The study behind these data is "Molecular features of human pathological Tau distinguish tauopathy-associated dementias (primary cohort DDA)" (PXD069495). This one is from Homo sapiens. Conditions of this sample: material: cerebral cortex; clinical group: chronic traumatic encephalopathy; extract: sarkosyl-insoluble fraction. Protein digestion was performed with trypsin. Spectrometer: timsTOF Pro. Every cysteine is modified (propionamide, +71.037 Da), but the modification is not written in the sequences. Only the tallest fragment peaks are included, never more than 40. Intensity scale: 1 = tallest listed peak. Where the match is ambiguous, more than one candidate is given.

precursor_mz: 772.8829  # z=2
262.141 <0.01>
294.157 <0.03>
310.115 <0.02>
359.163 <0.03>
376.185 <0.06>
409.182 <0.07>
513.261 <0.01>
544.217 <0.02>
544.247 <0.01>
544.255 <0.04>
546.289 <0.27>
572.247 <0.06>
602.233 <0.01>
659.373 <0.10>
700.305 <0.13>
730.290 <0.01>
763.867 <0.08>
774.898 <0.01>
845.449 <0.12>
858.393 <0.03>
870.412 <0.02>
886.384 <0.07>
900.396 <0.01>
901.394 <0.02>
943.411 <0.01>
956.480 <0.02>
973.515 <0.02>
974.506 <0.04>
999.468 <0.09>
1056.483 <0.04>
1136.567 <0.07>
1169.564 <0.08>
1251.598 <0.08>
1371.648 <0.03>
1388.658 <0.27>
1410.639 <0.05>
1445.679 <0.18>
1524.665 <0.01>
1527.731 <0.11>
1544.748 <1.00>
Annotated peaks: prec 1544.748 | y5 546.289 | y11 1388.658 | y12 1445.679 | b6 700.305 | y7 845.449 | y6 659.373 | b8 999.468 | prec-18(2+) 763.867 | y10 1251.598 | b10 1169.564 | b7 886.384 | b4 409.182 | y9 1136.567 | b5 572.247 | y3 376.185 | b9 1056.483 | a7 858.393 | b3 294.157 | y11-17 1371.648 | y8 973.515 | GHD internal 310.115 | y8-17 956.480 | HDYQ internal 544.217 | a5 544.247 | y2 262.141
Ranked matches:
* VGHDYQWIGLNDK (prob. 99%)
Modified residues: none | Calculated monoisotopic mass: 1543.7419 Da | Precursor error: +6.0 ppm | Cleavages seen: 11 of 12 | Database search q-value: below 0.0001 | Protein: Versican core protein (VCAN, P13611) | Residues: 3219-3231 | Observed mass: 1543.751 Da